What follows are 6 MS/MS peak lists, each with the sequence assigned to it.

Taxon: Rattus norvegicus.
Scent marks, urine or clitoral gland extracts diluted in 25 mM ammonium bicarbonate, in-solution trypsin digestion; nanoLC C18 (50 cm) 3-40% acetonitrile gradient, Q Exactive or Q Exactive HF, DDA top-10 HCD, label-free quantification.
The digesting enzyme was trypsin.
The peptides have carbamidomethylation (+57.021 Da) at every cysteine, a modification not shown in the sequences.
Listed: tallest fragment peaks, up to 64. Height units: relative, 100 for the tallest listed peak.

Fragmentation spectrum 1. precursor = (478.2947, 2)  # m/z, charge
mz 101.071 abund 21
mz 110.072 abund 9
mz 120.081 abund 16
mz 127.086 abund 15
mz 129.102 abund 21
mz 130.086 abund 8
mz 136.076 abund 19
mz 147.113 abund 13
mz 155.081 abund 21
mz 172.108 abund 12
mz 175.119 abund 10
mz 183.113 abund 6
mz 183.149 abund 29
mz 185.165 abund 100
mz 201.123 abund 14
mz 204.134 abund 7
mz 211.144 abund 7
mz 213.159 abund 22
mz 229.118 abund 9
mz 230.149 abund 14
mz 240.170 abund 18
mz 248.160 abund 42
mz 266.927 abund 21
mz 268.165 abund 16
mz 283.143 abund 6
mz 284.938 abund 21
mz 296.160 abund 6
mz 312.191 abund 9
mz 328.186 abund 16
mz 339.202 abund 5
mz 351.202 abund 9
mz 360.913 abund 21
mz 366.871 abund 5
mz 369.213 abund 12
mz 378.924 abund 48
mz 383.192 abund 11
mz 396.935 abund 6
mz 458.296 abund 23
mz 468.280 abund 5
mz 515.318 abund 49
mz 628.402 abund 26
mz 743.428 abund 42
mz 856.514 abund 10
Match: VLDIGPITK
Match confidence: confident
Lower-ranked matches: none close
Assignments:
mz 101.071 abund 21 [unknown]
mz 110.072 abund 9 [unknown]
mz 120.081 abund 16 [unknown]
mz 127.086 abund 15 [internal-GP-CO]
mz 129.102 abund 21 [y1-H2O]
mz 130.086 abund 8 [y1-NH3]
mz 136.076 abund 19 [unknown]
mz 147.113 abund 13 [y1]
mz 155.081 abund 21 [internal-GP]
mz 172.108 abund 12 [unknown]
mz 175.119 abund 10 [unknown]
mz 183.113 abund 6 [unknown]
mz 183.149 abund 29 [internal-PI-CO]
mz 185.165 abund 100 [a2]
mz 201.123 abund 14 [internal-LD-CO]
mz 204.134 abund 7 [unknown]
mz 211.144 abund 7 [internal-PI]
mz 213.159 abund 22 [b2]
mz 229.118 abund 9 [internal-LD]
mz 230.149 abund 14 [y2-H2O]
mz 240.170 abund 18 [unknown]
mz 248.160 abund 42 [y2]
mz 266.927 abund 21 [unknown]
mz 268.165 abund 16 [internal-IGP]
mz 283.143 abund 6 [unknown]
mz 284.938 abund 21 [unknown]
mz 296.160 abund 6 [unknown]
mz 312.191 abund 9 [internal-PIT]
mz 328.186 abund 16 [b3]
mz 339.202 abund 5 [unknown]
mz 351.202 abund 9 [unknown]
mz 360.913 abund 21 [unknown]
mz 366.871 abund 5 [unknown]
mz 369.213 abund 12 [internal-GPIT]
mz 378.924 abund 48 [unknown]
mz 383.192 abund 11 [internal-DIGP]
mz 396.935 abund 6 [unknown]
mz 458.296 abund 23 [y4]
mz 468.280 abund 5 [unknown]
mz 515.318 abund 49 [y5]
mz 628.402 abund 26 [y6]
mz 743.428 abund 42 [y7]
mz 856.514 abund 10 [y8]

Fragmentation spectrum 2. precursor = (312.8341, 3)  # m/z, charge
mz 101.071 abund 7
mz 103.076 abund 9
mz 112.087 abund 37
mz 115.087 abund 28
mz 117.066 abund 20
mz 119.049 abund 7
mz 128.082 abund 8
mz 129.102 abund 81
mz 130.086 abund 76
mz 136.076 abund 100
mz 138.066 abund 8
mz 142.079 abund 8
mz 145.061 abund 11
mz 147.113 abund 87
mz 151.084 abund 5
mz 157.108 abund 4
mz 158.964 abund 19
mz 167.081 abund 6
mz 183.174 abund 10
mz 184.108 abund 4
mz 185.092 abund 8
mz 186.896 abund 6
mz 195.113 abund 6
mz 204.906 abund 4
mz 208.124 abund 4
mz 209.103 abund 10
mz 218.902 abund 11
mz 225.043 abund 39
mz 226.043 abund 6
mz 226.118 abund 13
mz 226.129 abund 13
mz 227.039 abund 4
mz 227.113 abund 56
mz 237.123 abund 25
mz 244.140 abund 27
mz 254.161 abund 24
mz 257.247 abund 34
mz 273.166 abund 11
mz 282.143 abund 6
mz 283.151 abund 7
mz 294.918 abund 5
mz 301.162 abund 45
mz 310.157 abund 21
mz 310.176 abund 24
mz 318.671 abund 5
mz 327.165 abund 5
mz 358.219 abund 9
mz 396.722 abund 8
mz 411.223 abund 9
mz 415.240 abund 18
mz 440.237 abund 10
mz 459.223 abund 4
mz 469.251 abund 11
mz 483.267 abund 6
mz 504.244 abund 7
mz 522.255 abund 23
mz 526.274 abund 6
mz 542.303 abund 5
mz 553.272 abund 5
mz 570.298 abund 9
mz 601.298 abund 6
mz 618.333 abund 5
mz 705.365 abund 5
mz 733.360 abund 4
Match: GSRPQTYK
Match confidence: confident
Lower-ranked matches: none close
Assignments:
mz 101.071 abund 7 [Imm-Q]
mz 103.076 abund 9 [unknown]
mz 112.087 abund 37 [Imm-R-NH3]
mz 115.087 abund 28 [unknown]
mz 117.066 abund 20 [a2]
mz 119.049 abund 7 [unknown]
mz 128.082 abund 8 [unknown]
mz 129.102 abund 81 [y1-H2O]
mz 130.086 abund 76 [y1-NH3]
mz 136.076 abund 100 [Imm-Y]
mz 138.066 abund 8 [unknown]
mz 142.079 abund 8 [b3-H2O++]
mz 145.061 abund 11 [b2]
mz 147.113 abund 87 [y1]
mz 151.084 abund 5 [b3++]
mz 157.108 abund 4 [unknown]
mz 158.964 abund 19 [unknown]
mz 167.081 abund 6 [unknown]
mz 183.174 abund 10 [unknown]
mz 184.108 abund 4 [unknown]
mz 185.092 abund 8 [unknown]
mz 186.896 abund 6 [unknown]
mz 195.113 abund 6 [unknown]
mz 204.906 abund 4 [unknown]
mz 208.124 abund 4 [unknown]
mz 209.103 abund 10 [unknown]
mz 218.902 abund 11 [unknown]
mz 225.043 abund 39 [unknown]
mz 226.043 abund 6 [unknown]
mz 226.118 abund 13 [internal-PQ]
mz 226.129 abund 13 [internal-SR-H2O]
mz 227.039 abund 4 [unknown]
mz 227.113 abund 56 [unknown]
mz 237.123 abund 25 [unknown]
mz 244.140 abund 27 [internal-SR]
mz 254.161 abund 24 [internal-RP]
mz 257.247 abund 34 [unknown]
mz 273.166 abund 11 [a3]
mz 282.143 abund 6 [unknown]
mz 283.151 abund 7 [b3-H2O]
mz 294.918 abund 5 [unknown]
mz 301.162 abund 45 [b3]
mz 310.157 abund 21 [y5-NH3++]
mz 310.176 abund 24 [y2]
mz 318.671 abund 5 [y5++]
mz 327.165 abund 5 [internal-PQT]
mz 358.219 abund 9 [unknown]
mz 396.722 abund 8 [y6++]
mz 411.223 abund 9 [y3]
mz 415.240 abund 18 [unknown]
mz 440.237 abund 10 [y7++]
mz 459.223 abund 4 [unknown]
mz 469.251 abund 11 [internal-SRPQ]
mz 483.267 abund 6 [internal-RPQT]
mz 504.244 abund 7 [unknown]
mz 522.255 abund 23 [y4-NH3]
mz 526.274 abund 6 [b5]
mz 542.303 abund 5 [unknown]
mz 553.272 abund 5 [unknown]
mz 570.298 abund 9 [unknown]
mz 601.298 abund 6 [unknown]
mz 618.333 abund 5 [unknown]
mz 705.365 abund 5 [unknown]
mz 733.360 abund 4 [unknown]

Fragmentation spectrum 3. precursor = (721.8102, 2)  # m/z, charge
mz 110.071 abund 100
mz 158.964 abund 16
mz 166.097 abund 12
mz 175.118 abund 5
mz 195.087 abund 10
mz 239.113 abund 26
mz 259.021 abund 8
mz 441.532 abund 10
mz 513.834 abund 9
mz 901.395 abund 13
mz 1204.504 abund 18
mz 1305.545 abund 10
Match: HTSTDYTSSSSNR
Match confidence: fairly confident
Lower-ranked matches: none close
Assignments:
mz 110.071 abund 100 [Imm-H]
mz 158.964 abund 16 [unknown]
mz 166.097 abund 12 [unknown]
mz 175.118 abund 5 [y1]
mz 195.087 abund 10 [unknown]
mz 239.113 abund 26 [b2]
mz 259.021 abund 8 [unknown]
mz 441.532 abund 10 [unknown]
mz 513.834 abund 9 [unknown]
mz 901.395 abund 13 [y8]
mz 1204.504 abund 18 [y11]
mz 1305.545 abund 10 [y12]

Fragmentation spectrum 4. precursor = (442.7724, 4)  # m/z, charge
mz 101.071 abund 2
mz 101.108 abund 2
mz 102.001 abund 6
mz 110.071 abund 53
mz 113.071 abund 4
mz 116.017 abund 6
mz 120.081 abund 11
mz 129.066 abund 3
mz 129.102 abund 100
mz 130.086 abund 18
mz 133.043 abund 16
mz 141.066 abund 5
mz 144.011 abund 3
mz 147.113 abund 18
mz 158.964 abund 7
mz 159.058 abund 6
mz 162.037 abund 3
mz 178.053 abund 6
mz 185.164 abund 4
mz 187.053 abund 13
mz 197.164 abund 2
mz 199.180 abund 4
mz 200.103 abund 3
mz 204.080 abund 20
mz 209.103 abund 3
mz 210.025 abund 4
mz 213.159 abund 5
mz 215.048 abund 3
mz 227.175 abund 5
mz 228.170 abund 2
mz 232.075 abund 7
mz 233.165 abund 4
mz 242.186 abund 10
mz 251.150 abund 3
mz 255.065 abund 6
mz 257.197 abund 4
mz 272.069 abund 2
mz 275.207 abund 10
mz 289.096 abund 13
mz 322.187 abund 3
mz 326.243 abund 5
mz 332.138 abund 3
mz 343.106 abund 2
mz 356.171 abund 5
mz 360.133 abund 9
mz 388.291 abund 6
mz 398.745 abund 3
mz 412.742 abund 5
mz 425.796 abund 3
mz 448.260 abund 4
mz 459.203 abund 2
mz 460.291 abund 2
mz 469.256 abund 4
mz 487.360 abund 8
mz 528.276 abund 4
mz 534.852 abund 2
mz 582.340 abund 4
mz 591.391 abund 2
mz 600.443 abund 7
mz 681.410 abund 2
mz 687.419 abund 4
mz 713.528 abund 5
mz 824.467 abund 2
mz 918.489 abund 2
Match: CAGAVKIFAHLIVLKK
Match confidence: confident
Lower-ranked matches: none close
Assignments:
mz 101.071 abund 2 [internal-AG-CO]
mz 101.108 abund 2 [Imm-K]
mz 102.001 abund 6 [unknown]
mz 110.071 abund 53 [Imm-H]
mz 113.071 abund 4 [unknown]
mz 116.017 abund 6 [unknown]
mz 120.081 abund 11 [Imm-F]
mz 129.066 abund 3 [internal-AG]
mz 129.102 abund 100 [y1-H2O]
mz 130.086 abund 18 [y1-NH3]
mz 133.043 abund 16 [a1]
mz 141.066 abund 5 [unknown]
mz 144.011 abund 3 [unknown]
mz 147.113 abund 18 [y1]
mz 158.964 abund 7 [unknown]
mz 159.058 abund 6 [unknown]
mz 162.037 abund 3 [unknown]
mz 178.053 abund 6 [unknown]
mz 185.164 abund 4 [internal-IV-CO]
mz 187.053 abund 13 [unknown]
mz 197.164 abund 2 [unknown]
mz 199.180 abund 4 [internal-LI-CO]
mz 200.103 abund 3 [internal-AGA]
mz 204.080 abund 20 [a2]
mz 209.103 abund 3 [internal-AH]
mz 210.025 abund 4 [unknown]
mz 213.159 abund 5 [internal-IV]
mz 215.048 abund 3 [unknown]
mz 227.175 abund 5 [internal-LI]
mz 228.170 abund 2 [internal-VK]
mz 232.075 abund 7 [b2]
mz 233.165 abund 4 [unknown]
mz 242.186 abund 10 [internal-KI]
mz 251.150 abund 3 [internal-HL]
mz 255.065 abund 6 [unknown]
mz 257.197 abund 4 [y2-H2O]
mz 272.069 abund 2 [unknown]
mz 275.207 abund 10 [y2]
mz 289.096 abund 13 [b3]
mz 322.187 abund 3 [internal-AHL]
mz 326.243 abund 5 [internal-LIV]
mz 332.138 abund 3 [a4]
mz 343.106 abund 2 [unknown]
mz 356.171 abund 5 [internal-FAH]
mz 360.133 abund 9 [b4]
mz 388.291 abund 6 [y3]
mz 398.745 abund 3 [unknown]
mz 412.742 abund 5 [unknown]
mz 425.796 abund 3 [y7++]
mz 448.260 abund 4 [unknown]
mz 459.203 abund 2 [b5]
mz 460.291 abund 2 [internal-KIFA]
mz 469.256 abund 4 [internal-IFAH]
mz 487.360 abund 8 [y4]
mz 528.276 abund 4 [b10++]
mz 534.852 abund 2 [y9++]
mz 582.340 abund 4 [unknown]
mz 591.391 abund 2 [y10++]
mz 600.443 abund 7 [y5]
mz 681.410 abund 2 [unknown]
mz 687.419 abund 4 [unknown]
mz 713.528 abund 5 [y6]
mz 824.467 abund 2 [unknown]
mz 918.489 abund 2 [b9]

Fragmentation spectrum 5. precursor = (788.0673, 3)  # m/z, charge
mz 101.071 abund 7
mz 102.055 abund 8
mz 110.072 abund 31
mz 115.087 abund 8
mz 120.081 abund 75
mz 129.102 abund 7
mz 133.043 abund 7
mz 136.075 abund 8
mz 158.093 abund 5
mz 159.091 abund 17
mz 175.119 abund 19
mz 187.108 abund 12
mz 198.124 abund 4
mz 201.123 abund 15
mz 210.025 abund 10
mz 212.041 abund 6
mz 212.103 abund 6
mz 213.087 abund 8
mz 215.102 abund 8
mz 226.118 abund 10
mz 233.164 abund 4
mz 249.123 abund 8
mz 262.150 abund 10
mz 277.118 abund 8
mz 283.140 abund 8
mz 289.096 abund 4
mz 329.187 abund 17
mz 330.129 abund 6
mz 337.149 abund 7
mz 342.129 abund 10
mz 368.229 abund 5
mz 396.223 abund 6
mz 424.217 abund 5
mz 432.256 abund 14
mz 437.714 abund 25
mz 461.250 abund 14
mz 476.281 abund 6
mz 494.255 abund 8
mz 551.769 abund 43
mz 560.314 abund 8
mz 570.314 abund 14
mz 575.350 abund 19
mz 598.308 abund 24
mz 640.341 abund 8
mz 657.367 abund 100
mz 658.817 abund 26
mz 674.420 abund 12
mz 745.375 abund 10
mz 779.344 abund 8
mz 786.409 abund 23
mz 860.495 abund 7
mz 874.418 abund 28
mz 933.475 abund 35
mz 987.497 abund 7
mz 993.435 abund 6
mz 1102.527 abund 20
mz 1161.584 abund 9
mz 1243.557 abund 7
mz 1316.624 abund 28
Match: [Gln->pyro-Glu]-QLVHHFEIDVDIFEPQGISR
Match confidence: confident
Lower-ranked matches: none close
Assignments:
mz 101.071 abund 7 [Imm-Q]
mz 102.055 abund 8 [Imm-E]
mz 110.072 abund 31 [Imm-H]
mz 115.087 abund 8 [unknown]
mz 120.081 abund 75 [Imm-F]
mz 129.102 abund 7 [unknown]
mz 133.043 abund 7 [unknown]
mz 136.075 abund 8 [unknown]
mz 158.093 abund 5 [y1-NH3]
mz 159.091 abund 17 [unknown]
mz 175.119 abund 19 [y1]
mz 187.108 abund 12 [internal-DV-CO]
mz 198.124 abund 4 [internal-PQ-CO]
mz 201.123 abund 15 [internal-IS]
mz 210.025 abund 10 [unknown]
mz 212.041 abund 6 [unknown]
mz 212.103 abund 6 [unknown]
mz 213.087 abund 8 [unknown]
mz 215.102 abund 8 [internal-DV]
mz 226.118 abund 10 [internal-PQ]
mz 233.164 abund 4 [unknown]
mz 249.123 abund 8 [internal-FE-CO]
mz 262.150 abund 10 [y2]
mz 277.118 abund 8 [internal-FE]
mz 283.140 abund 8 [internal-PQG]
mz 289.096 abund 4 [unknown]
mz 329.187 abund 17 [y6++]
mz 330.129 abund 6 [internal-DVD]
mz 337.149 abund 7 [unknown]
mz 342.129 abund 10 [unknown]
mz 368.229 abund 5 [unknown]
mz 396.223 abund 6 [internal-PQGI]
mz 424.217 abund 5 [unknown]
mz 432.256 abund 14 [y4]
mz 437.714 abund 25 [b7++]
mz 461.250 abund 14 [b4]
mz 476.281 abund 6 [unknown]
mz 494.255 abund 8 [b8++]
mz 551.769 abund 43 [b9++]
mz 560.314 abund 8 [y5]
mz 570.314 abund 14 [a5]
mz 575.350 abund 19 [unknown]
mz 598.308 abund 24 [b5]
mz 640.341 abund 8 [y6-NH3]
mz 657.367 abund 100 [y6]
mz 658.817 abund 26 [b11++]
mz 674.420 abund 12 [unknown]
mz 745.375 abund 10 [b6]
mz 779.344 abund 8 [unknown]
mz 786.409 abund 23 [y7]
mz 860.495 abund 7 [unknown]
mz 874.418 abund 28 [b7]
mz 933.475 abund 35 [y8]
mz 987.497 abund 7 [b8]
mz 993.435 abund 6 [unknown]
mz 1102.527 abund 20 [b9]
mz 1161.584 abund 9 [y10]
mz 1243.557 abund 7 [unknown]
mz 1316.624 abund 28 [b11]

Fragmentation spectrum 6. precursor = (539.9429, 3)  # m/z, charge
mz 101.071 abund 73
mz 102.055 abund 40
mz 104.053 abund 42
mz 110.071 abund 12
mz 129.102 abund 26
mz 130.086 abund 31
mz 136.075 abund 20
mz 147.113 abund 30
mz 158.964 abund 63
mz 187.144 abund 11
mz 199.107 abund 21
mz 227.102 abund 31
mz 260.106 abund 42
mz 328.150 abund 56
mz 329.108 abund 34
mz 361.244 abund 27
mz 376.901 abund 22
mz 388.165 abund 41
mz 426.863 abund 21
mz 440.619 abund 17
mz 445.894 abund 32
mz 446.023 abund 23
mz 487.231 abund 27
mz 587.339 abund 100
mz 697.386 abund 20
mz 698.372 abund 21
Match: MQQVESSLQPETLK
Match confidence: fairly confident
Lower-ranked matches: none close
Assignments:
mz 101.071 abund 73 [Imm-Q]
mz 102.055 abund 40 [Imm-E]
mz 104.053 abund 42 [Imm-M]
mz 110.071 abund 12 [unknown]
mz 129.102 abund 26 [y1-H2O]
mz 130.086 abund 31 [y1-NH3]
mz 136.075 abund 20 [unknown]
mz 147.113 abund 30 [y1]
mz 158.964 abund 63 [unknown]
mz 187.144 abund 11 [unknown]
mz 199.107 abund 21 [internal-PE-CO]
mz 227.102 abund 31 [internal-PE]
mz 260.106 abund 42 [b2]
mz 328.150 abund 56 [internal-PET]
mz 329.108 abund 34 [unknown]
mz 361.244 abund 27 [y3]
mz 376.901 abund 22 [unknown]
mz 388.165 abund 41 [b3]
mz 426.863 abund 21 [unknown]
mz 440.619 abund 17 [unknown]
mz 445.894 abund 32 [unknown]
mz 446.023 abund 23 [unknown]
mz 487.231 abund 27 [b4]
mz 587.339 abund 100 [y5]
mz 697.386 abund 20 [y6-H2O]
mz 698.372 abund 21 [y6-NH3]